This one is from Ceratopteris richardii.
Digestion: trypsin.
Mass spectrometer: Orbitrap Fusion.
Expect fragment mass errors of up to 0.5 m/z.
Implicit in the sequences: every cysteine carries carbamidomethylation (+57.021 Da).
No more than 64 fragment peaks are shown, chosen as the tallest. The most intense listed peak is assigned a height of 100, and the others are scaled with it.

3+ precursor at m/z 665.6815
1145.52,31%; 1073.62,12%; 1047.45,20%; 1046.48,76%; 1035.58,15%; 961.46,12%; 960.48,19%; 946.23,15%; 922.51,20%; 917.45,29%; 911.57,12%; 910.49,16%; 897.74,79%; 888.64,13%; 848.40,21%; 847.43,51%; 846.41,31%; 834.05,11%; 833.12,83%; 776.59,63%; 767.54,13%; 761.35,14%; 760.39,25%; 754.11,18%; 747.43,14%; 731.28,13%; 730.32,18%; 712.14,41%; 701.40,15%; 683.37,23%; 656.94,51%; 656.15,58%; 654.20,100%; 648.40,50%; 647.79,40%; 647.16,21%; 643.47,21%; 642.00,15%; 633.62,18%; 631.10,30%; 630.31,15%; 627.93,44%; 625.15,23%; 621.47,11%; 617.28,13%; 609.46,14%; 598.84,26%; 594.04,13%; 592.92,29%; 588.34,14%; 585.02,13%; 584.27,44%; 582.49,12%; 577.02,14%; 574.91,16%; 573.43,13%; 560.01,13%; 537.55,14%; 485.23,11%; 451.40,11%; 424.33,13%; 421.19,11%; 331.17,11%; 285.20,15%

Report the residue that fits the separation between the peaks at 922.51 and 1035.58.
With a residue mass of 113.08, leucine or isoleucine (L/I) matches the gap of 113.07.

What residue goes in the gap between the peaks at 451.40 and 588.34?
Gap 136.94: histidine (H), residue mass 137.06.

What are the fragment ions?
451.40 → y3 +LYR
588.34 → y4 +H
760.39 → y6 +GD
847.43 → y7 +S
424.33 → y7(2+)
960.48 → y8 +L
1073.62 → y9 +I
537.55 → y9(2+)
643.47 → y11(2+) +VI
712.14 → y12(2+) +H
776.59 → y13(2+) +E
833.12 → y14(2+) +I
897.74 → y15(2+) +E
598.84 → y15(3+)
627.93 → y16(3+) +S
331.17 → b3 +NSE
573.43 → b5 +IE
922.51 → b8 +HVI
1035.58 → b9 +I
574.91 → b10(2+) +L
647.16 → b12(2+) +SG
609.46 → b11-H2O(2+)
761.35 → y6 M+1
848.40 → y7 M+1
961.46 → y8 M+1

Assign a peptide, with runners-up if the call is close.
* NSEIEHVIILSGDHLYR [90%]
* NTDIEHVLILSGDHLYR [10%]